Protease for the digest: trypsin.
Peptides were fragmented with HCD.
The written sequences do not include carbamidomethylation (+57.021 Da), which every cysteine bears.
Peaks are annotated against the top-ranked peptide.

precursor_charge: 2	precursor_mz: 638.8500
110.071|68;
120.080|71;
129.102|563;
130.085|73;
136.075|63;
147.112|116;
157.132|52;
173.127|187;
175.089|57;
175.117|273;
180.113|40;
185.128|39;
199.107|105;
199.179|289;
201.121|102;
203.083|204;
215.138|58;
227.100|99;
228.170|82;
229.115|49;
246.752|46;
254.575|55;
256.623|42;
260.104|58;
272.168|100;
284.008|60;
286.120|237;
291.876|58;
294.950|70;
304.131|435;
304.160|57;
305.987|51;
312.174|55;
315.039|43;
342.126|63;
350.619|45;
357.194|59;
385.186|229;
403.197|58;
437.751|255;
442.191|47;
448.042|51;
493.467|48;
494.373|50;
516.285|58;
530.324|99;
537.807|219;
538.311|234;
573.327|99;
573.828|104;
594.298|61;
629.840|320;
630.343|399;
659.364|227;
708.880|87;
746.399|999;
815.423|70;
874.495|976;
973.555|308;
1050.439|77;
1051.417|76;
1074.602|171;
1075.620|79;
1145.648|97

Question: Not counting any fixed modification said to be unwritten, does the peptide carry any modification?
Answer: No modifications to list.

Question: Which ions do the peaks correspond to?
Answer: 175.117 [y1 +R], 304.160 [y2 +E], 530.324 [y4 +LI], 659.364 [y5 +E], 746.399 [y6 +S], 874.495 [y7 +K], 437.751 [y7 2+], 973.555 [y8 +V], 1074.602 [y9 +T], 537.807 [y9 2+], 1145.648 [y10 +A], 573.327 [y10 2+], 203.083 [b2 +MA], 304.131 [b3 +T], 403.197 [b4 +V], 286.120 [b3-H2O], 385.186 [b4-H2O], 175.089 [a2], 629.840 [precursor-H2O 2+], 173.127 [int(TV-CO)], 201.121 [int(TV)], 228.170 [int(VK)], 538.311 [y9 2+ isotope], 573.828 [y10 2+ isotope], 630.343 [precursor-H2O 2+ isotope]

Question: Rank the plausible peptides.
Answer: MATVKSELIER
Estimated probability: 99%

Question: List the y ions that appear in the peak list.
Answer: y1, y2, y4, y5, y6, y7, y8, y9 and y10.

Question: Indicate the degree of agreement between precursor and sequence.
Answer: A theoretical m/z of 638.8501 puts the error at -0.2 ppm.

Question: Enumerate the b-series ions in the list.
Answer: b2, b3 and b4.